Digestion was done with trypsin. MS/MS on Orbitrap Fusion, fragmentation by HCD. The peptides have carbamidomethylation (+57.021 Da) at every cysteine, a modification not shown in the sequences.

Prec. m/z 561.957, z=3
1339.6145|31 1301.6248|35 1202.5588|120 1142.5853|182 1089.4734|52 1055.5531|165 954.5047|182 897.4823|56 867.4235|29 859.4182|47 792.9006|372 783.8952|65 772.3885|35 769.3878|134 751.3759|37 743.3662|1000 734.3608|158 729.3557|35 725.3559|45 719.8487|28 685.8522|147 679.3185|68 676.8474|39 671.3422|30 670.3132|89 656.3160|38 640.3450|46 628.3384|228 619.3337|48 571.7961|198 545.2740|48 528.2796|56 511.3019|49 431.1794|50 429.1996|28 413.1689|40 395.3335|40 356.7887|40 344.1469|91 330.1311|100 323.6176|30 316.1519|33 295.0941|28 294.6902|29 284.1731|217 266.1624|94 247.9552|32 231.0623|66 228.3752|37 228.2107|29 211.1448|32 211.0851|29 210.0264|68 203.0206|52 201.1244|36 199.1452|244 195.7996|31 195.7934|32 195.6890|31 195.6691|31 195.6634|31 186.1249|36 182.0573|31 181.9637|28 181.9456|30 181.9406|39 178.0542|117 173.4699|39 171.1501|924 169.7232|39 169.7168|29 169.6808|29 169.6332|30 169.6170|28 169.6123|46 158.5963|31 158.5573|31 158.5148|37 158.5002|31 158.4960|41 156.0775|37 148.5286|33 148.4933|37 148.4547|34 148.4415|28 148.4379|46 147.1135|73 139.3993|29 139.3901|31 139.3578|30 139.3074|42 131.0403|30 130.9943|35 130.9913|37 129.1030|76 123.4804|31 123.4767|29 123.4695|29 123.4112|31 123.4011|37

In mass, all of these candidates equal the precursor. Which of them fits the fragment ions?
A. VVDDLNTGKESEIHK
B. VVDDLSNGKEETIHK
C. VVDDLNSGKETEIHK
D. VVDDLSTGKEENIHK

Option D.

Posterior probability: 0.99
Labelled peaks: y1-H2O at 129.10, y1 at 147.11, a2 at 171.15, int. GK at 186.12, b2 at 199.15, int. LS at 201.12, int. DD at 231.06, y2-H2O at 266.16, y2 at 284.17, int. DLS at 316.15, int. VDD at 330.13, int. DDL at 344.15, b4 at 429.20, int. DDLS at 431.18, y4 at 511.30, y9++ at 528.28, y10++ at 571.80, y11-H2O++ at 619.33, y11++ at 628.34, y5 at 640.35, y12-H2O++ at 676.85, y12++ at 685.85, y13-H2O++ at 734.36, y13++ at 743.37, y6-H2O at 751.38, y6 at 769.39, y14-H2O++ at 783.90, y14++ at 792.90, y7 at 897.48, y8 at 954.50, y9 at 1055.55, y10 at 1142.59